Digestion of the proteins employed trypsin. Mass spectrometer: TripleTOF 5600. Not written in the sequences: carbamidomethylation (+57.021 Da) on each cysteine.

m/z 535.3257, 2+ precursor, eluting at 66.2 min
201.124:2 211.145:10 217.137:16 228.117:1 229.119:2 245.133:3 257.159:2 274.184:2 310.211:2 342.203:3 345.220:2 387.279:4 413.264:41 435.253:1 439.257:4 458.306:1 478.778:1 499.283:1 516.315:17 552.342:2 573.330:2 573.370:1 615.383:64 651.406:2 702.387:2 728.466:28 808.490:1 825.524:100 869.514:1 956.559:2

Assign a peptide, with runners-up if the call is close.
LMPIVEIVR, probability 0.99

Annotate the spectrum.
201.124  int VE-CO
211.145  int PI
217.137  a2
229.119  int VE
245.133  b2
257.159  y2-NH3
274.184  y2
310.211  int PIV
342.203  int IVE
387.279  y3
413.264  y7^2+
439.257  int PIVE
478.778  y8^2+
499.283  y4-NH3
516.315  y4
552.342  int PIVEI
615.383  y5
651.406  int PIVEIV
728.466  y6
808.490  y7-NH3
825.524  y7
956.559  y8

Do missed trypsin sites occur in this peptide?
No site was missed.

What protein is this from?
Apolipoprotein A-I-1 (O57523), residues 183 to 191 (not unique: other genes encoding it, 1).

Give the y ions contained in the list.
y2, y3, y4, y5, y6, y7 and y8.